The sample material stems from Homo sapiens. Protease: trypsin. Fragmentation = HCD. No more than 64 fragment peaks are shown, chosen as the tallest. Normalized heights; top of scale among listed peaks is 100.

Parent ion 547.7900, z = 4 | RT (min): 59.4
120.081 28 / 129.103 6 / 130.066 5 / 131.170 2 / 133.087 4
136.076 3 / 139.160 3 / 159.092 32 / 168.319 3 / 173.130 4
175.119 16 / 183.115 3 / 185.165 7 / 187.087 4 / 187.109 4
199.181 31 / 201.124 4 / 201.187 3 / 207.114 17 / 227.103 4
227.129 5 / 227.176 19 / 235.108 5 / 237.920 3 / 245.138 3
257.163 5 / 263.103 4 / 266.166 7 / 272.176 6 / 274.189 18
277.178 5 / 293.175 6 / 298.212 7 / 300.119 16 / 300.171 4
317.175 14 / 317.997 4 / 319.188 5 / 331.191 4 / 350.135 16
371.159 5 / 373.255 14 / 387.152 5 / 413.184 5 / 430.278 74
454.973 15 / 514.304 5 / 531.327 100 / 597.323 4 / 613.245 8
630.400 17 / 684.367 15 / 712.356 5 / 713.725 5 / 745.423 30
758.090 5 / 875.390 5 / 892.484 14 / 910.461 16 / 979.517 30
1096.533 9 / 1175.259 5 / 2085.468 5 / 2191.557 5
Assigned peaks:
* 120.081 = imm F
* 159.092 = imm W
* 173.130 = int. LS-28
* 175.119 = y1
* 183.115 = int. LS-18
* 199.181 = a2
* 201.124 = int. LS
* 207.114 = int. SF-28
* 227.103 = int. PE
* 227.176 = b2
* 235.108 = int. SF
* 257.163 = y2-17
* 263.103 = int. FD
* 266.166 = y5^2+
* 272.176 = int. WL-28
* 274.189 = y2
* 298.212 = b3
* 300.119 = int. PSD
* 300.171 = int. WL
* 350.135 = int. SFD
* 371.159 = int. APSD
* 373.255 = y3
* 387.152 = int. PSDS
* 413.184 = int. PEW
* 430.278 = y4
* 514.304 = y5-17
* 531.327 = y5
* 597.323 = b6
* 613.245 = int. PSDSPE
* 630.400 = y6
* 684.367 = b7
* 745.423 = y7
* 892.484 = y8
* 910.461 = b9
* 979.517 = y9
* 1096.533 = b10
Putative peptide: LLAPSDSPEWLSFDVTGVVR (secure, 99%)
Mods: none
Elemental formula: C100H154N24O31
Monoisotopic mass: 2187.1212 Da
Precursor mass error: +4.4 ppm
Explained intensity: 81%
Taxon: Homo sapiens
Measured neutral mass: 2187.131 Da
Residues whose order the peaks leave open: P4-D6, P8-E9